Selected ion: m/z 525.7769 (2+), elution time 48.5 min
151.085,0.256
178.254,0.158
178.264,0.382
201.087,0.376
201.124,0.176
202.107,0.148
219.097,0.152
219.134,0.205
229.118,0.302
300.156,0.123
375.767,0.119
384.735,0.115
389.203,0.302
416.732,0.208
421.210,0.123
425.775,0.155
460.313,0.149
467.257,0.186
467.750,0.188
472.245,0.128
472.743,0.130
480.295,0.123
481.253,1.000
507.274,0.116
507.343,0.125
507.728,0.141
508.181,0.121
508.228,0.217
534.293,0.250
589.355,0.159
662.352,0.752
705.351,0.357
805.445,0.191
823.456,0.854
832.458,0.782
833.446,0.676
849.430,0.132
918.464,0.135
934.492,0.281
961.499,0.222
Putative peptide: KEYLQGLEA
Estimated confidence: 99%
Other possibilities: nothing close
Modifications: none
Molecular formula: C47H75N11O16
Theoretical neutral mass: 1049.5393 Da
Precursor error: -0.1 ppm
Intensity explained: 42%
Backbone bonds with an ion: 5 of 8
From protein: Cyclic AMP-dependent transcription factor ATF-6 beta (ATF6B, Q99941)
Measured neutral mass: 1049.539 Da
Residues the ladder does not order: K1-Y3, G6-L7
Annotation: y2-H2O+ at 201.087 | y2+ at 219.097 | internal GLE at 300.156 | y4+ at 389.203 | b7++ at 416.732 | b3+ at 421.210 | b8-H2O++ at 472.245 | b8-NH3++ at 472.743 | b8++ at 481.253 | b4+ at 534.293 | b5+ at 662.352 | b7+ at 832.458 | b8+ at 961.499
Likely also present: VEYAELKTV (2+), giving y2+ at 219.134 | b2+ at 229.118 | y4+ at 460.313 | y5+ at 589.355 | b6+ at 705.351 | y7+ at 823.456 | b7+ at 833.446 | b8+ at 934.492

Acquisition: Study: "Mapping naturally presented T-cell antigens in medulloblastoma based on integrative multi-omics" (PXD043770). The material is from Homo sapiens. Sample details: material: brain tumor tissue; clinical group: medulloblastoma; extract: HLA class I immunoprecipitation (W6/32). Prep note: protease digestion skipped. For these measurements the instrument was Orbitrap Fusion Lumos and fragmentation was done by CID.